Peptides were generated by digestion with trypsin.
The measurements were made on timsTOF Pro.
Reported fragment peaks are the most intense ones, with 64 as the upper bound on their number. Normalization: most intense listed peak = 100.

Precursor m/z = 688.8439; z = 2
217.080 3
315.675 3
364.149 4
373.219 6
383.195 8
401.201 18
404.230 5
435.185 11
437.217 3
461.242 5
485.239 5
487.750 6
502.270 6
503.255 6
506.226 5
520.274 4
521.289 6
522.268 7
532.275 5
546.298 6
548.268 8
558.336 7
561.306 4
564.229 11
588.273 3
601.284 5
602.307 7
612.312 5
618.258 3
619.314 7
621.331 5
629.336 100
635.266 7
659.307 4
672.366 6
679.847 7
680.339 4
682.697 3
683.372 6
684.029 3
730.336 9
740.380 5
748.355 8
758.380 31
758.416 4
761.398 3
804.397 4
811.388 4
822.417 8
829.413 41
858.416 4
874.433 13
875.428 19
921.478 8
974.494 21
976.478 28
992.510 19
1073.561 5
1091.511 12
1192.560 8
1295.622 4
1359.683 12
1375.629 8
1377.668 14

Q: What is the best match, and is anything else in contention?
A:
* LATDFAEPQATGR	firm

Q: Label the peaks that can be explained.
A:
  217.080 int TD
  364.149 int TDF
  383.195 b4-H2O
  401.201 b4
  404.230 y4
  435.185 int ATDF
  520.274 a5
  532.275 y5
  548.268 b5
  588.273 y11-NH3^2
  612.312 y6-NH3
  619.314 b6
  629.336 y6
  679.847 precursor-H2O^2
  680.339 precursor-NH3^2
  730.336 b7-H2O
  740.380 y7-H2O
  748.355 b7
  758.380 y7
  829.413 y8
  976.478 y9
  1091.511 y10
  1192.560 y11
Another precursor seems to contribute: EAALHVSNVAVVDSNGKPTR (3+, m/z 688.70): y3 373.219, b5 522.268, y5 558.336, b6 621.331, y8 874.433, b9 921.478, b10 992.510